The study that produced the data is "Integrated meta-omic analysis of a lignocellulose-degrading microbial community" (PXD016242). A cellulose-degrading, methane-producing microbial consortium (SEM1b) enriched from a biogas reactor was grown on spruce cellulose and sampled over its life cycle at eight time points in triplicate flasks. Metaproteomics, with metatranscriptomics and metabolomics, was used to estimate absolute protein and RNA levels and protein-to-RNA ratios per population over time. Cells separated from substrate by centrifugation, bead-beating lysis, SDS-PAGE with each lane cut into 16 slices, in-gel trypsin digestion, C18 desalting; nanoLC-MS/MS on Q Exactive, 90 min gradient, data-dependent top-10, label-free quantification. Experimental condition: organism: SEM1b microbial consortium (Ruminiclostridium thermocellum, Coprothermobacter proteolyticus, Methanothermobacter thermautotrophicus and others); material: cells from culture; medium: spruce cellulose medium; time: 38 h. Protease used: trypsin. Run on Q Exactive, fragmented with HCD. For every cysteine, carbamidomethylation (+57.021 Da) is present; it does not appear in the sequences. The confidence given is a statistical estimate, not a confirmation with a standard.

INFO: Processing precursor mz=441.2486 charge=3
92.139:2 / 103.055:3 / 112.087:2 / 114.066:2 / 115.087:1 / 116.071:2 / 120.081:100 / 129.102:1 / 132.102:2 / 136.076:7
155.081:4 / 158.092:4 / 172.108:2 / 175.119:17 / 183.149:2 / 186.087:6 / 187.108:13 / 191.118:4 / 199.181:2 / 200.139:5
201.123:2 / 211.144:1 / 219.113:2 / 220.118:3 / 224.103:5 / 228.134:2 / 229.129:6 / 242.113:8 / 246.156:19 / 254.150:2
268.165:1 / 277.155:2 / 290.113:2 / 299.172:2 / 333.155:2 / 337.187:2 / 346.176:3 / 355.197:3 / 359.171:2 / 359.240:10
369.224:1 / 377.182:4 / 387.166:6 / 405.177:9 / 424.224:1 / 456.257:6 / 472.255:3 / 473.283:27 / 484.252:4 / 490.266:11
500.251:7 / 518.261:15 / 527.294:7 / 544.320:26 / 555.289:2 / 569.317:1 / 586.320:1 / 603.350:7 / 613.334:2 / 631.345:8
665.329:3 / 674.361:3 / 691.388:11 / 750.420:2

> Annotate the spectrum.
112.087 is R-NH3 immonium; 120.081 is F immonium; 136.076 is Y immonium; 155.081 is int. PG; 158.092 is y1-NH3; 175.119 is y1; 183.149 is a2; 186.087 is int. AN; 191.118 is int. FA-CO; 200.139 is int. NI-CO; 211.144 is b2; 219.113 is int. FA; 224.103 is int. PGS-H2O; 228.134 is int. NI; 229.129 is y2-NH3; 242.113 is int. PGS; 246.156 is y2; 268.165 is b3; 277.155 is int. YL; 299.172 is int. ANI; 333.155 is int. FAN; 337.187 is b4-H2O; 355.197 is b4; 359.240 is y3; 405.177 is int. PGSY; 424.224 is int. YLF; 456.257 is y4-NH3; 473.283 is y4; 490.266 is a5; 500.251 is b5-H2O; 518.261 is b5; 527.294 is y5-NH3; 544.320 is y5; 603.350 is a6; 613.334 is b6-H2O; 631.345 is b6; 665.329 is int. PGSYLF; 674.361 is y6-NH3; 691.388 is y6

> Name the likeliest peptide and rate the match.
  LPGSYLFANIAR (99%)